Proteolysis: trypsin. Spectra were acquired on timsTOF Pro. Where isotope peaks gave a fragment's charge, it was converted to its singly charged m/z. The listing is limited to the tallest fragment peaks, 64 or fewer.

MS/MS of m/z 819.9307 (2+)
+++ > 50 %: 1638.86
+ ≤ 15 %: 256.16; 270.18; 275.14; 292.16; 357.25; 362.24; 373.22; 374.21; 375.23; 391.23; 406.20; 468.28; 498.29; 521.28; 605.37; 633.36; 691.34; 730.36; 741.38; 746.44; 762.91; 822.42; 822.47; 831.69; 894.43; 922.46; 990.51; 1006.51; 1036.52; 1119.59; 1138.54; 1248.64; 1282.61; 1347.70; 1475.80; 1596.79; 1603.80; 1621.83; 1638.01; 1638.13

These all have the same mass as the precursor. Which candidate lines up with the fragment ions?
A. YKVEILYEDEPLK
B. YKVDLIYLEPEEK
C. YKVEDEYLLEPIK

Final answer: A, YKVEILYEDEPLK. Counting the matched b and y ions gives 12 for A, 5 for B and 8 for C.

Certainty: confident, 99%
Fragment assignments: 357.25 -> y3 | 730.36 -> y6 | 1006.51 -> y8 | 1119.59 -> y9 | 1248.64 -> y10 | 1347.70 -> y11 | 1475.80 -> y12 | 292.16 -> b2 | 391.23 -> b3 | 633.36 -> b5 | 746.44 -> b6 | 1282.61 -> b10 | 468.28 -> y4-H2O | 275.14 -> b2-NH3 | 373.22 -> b3-H2O | 374.21 -> b3-NH3 | 605.37 -> a5 | 1638.86 -> precursor | 406.20 -> int(LYE)